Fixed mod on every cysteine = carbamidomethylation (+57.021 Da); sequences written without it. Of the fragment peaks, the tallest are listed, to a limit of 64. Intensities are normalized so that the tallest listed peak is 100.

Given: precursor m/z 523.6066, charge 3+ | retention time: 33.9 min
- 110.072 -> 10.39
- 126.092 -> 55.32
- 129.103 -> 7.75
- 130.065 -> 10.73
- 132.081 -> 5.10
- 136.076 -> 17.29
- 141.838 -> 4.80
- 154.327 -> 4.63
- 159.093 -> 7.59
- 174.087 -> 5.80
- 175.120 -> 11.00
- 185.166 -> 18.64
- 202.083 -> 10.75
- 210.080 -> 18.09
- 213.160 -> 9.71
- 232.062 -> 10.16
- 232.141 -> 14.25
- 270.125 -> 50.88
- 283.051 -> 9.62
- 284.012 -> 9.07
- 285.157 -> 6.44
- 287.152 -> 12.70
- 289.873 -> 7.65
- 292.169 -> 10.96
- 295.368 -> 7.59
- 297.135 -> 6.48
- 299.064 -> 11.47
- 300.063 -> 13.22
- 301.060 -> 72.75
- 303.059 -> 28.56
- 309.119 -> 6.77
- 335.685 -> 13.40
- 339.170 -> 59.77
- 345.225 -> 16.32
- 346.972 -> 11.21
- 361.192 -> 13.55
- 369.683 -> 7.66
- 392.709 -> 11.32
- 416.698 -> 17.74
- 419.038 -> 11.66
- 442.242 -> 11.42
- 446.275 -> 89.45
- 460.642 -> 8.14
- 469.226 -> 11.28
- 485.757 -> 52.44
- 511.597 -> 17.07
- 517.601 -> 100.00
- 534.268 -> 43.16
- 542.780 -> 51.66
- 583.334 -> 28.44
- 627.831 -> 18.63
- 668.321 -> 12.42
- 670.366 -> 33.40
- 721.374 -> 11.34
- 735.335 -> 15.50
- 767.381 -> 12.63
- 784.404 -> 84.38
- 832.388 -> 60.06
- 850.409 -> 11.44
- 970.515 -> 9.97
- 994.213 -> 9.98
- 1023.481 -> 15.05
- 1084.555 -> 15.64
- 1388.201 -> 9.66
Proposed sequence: [+42.0106]-QWKNSVNSHTIGR
How sure: 0.80
Other possibilities: QWK[+42.0106]NSVNSHTIGR - 0.20
The site of the modification is ambiguous.
Protein: Protein-glutamine gamma-glutamyltransferase E (TGM3, Q08188) | Observed mass: 1567.798 Da
Fragment matches for the first candidate:
imm(H)	110.072
imm(W)	159.093
internal NS-CO	174.087
y1	175.120
internal NS	202.083
y2	232.141
y5++	292.169
y6++	335.685
y3	345.225
y7++	392.709
y8++	442.242
y4	446.275
y9++	485.757
prec-H2O+++	517.601
y10-NH3++	534.268
y10++	542.780
y5	583.334
b5-H2O	668.321
y6	670.366
b6-H2O	767.381
y7	784.404
y9	970.515
y10	1084.555

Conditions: Species sampled: Homo sapiens. The proteins were cleaved with trypsin. Tandem mass spectra were obtained by HCD.